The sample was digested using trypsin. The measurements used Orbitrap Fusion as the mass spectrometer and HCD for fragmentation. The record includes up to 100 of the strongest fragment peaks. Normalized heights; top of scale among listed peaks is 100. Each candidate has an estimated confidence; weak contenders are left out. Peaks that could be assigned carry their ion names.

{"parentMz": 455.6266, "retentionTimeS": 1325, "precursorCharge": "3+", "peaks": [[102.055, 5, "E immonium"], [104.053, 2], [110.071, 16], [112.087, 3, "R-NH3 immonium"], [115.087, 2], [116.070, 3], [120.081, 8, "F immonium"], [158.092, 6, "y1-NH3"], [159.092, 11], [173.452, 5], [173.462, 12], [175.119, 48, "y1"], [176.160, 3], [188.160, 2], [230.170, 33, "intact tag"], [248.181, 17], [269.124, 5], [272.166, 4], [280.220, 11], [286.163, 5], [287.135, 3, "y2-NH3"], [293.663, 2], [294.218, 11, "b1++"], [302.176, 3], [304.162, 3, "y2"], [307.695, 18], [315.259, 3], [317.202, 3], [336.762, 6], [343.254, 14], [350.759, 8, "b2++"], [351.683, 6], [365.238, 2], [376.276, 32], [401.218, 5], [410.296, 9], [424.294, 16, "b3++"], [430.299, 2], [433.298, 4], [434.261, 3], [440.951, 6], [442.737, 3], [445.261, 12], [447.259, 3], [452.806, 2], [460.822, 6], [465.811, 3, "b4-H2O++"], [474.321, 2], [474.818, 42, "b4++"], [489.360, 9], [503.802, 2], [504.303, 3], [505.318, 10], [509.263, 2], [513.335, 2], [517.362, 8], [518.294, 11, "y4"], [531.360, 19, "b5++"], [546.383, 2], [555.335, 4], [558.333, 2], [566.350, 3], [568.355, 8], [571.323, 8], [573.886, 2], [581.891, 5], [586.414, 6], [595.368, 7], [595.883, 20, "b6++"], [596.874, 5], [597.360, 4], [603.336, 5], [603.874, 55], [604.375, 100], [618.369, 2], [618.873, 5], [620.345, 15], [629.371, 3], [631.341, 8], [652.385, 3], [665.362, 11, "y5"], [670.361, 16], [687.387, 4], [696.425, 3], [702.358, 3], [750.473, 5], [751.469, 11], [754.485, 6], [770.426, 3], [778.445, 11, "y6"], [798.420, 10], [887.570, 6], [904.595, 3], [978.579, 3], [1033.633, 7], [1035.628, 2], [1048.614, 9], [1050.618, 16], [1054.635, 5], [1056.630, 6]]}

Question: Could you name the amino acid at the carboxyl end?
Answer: It is arginine (R).

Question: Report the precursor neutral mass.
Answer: 1363.858 Da, calculated as (m/z − 1.00728) × 3.

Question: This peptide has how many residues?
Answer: The peptide is 7 residues long.

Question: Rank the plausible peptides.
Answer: (+229.16)-K(+229.16)LFTIER
How sure: almost certain

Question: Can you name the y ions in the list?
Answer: y1, y2, y4, y5 and y6.

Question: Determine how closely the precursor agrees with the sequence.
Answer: We calculate m/z 455.6270, so the error is -1.0 ppm.

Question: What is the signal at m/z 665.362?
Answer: The signal at m/z 665.362 is annotated y5: the last 5 residues (FTIER), charge 1+.